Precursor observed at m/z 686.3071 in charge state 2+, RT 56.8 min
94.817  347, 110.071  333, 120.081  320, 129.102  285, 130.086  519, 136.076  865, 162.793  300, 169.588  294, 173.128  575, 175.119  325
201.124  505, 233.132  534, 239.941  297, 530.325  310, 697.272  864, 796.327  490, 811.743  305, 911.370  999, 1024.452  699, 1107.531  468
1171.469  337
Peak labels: 175.119 is y(1) +R, 697.272 is y(5), 911.370 is y(7) +DV, 1024.452 is y(8) +I, 201.124 is b(2) +TV, 173.128 is a(2)
Leading candidate: TVM(+15.99)IDVC(+57.02)TTC(+57.02)R
Reliability: 99%
Modified residues: oxidation on M3, carbamidomethylation on C7 and carbamidomethylation on C10; Monoisotopic mass: 1370.5992 Da; Error: +0.3 ppm; Bonds covered: 5 of 10; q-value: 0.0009; Taxon: Homo sapiens

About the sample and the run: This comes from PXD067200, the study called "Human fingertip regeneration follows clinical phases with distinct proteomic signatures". Sample source (organism): Homo sapiens. Experimental condition: material: wound fluid; clinical group: fingertip amputation wound; treatment: silicone finger cap. Protein cleavage by trypsin. For these measurements the instrument was Q Exactive HF.